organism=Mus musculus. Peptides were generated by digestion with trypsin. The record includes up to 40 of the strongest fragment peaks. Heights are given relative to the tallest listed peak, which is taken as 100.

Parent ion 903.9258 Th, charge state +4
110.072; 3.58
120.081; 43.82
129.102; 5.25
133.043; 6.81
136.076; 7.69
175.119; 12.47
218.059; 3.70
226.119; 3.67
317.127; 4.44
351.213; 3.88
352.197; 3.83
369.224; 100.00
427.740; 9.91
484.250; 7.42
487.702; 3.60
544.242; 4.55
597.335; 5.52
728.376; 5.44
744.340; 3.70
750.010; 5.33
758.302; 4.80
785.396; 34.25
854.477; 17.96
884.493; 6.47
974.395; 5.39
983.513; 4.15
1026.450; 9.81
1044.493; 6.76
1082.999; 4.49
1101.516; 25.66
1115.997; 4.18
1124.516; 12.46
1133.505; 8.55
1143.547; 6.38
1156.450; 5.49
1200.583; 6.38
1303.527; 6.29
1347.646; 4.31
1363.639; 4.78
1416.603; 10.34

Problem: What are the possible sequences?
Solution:
* EEMHLEDSANFIKYETNLTFVGC(cam)VGMLDPPR [0.99]

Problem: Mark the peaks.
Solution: immonium H = 110.072; immonium F = 120.081; immonium C(cam) = 133.043; immonium Y = 136.076; y1 = 175.119; internal GC(cam) = 218.059; internal VGC(cam) = 317.127; y3-H2O = 351.213; y3-NH3 = 352.197; y3 = 369.224; y4 = 484.250; y5 = 597.335; y6 = 728.376; y7 = 785.396; b17(2+) = 1026.450; y9 = 1044.493; b18(2+) = 1082.999; y10 = 1101.516; b19-H2O(2+) = 1124.516; b19(2+) = 1133.505; b10 = 1156.450; y11 = 1200.583; b11 = 1303.527; y12 = 1347.646; b12 = 1416.603